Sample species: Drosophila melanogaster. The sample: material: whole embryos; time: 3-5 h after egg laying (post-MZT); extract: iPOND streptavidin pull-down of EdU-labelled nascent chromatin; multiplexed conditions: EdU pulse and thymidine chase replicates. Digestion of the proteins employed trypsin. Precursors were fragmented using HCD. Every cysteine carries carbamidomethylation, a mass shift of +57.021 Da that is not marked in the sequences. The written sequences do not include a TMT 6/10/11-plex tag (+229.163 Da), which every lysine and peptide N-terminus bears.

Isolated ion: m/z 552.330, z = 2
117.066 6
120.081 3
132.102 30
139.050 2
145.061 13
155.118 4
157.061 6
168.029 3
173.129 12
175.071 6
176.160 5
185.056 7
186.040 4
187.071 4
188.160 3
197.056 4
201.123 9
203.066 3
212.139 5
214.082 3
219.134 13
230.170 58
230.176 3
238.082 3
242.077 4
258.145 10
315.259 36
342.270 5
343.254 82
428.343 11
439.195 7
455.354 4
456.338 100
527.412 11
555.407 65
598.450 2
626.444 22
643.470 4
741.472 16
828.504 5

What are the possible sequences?
IIVAN[Deamidated]SGSL (prob. 99%)

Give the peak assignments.
117.066 (internal-SG-CO), 132.102 (y1+), 145.061 (internal-SG), 175.071 (internal-N[Deamidated]S-CO), 185.056 (internal-N[Deamidated]S-H2O), 187.071 (internal-AN[Deamidated]), 201.123 (y2-H2O+), 203.066 (internal-N[Deamidated]S), 219.134 (y2+), 230.170 (cleaved tag), 258.145 (y3-H2O+), 315.259 (a1+), 343.254 (b1+), 428.343 (a2+), 456.338 (b2+), 527.412 (a3+), 555.407 (b3+), 598.450 (a4+), 626.444 (b4+), 741.472 (b5+), 828.504 (b6+)

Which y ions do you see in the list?
y1 and y2.

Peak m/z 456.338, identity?
Ion: b2+. m/z: 456.338. Corresponds to the first 2 residues (II), charge 1+.

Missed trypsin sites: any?
No missed sites.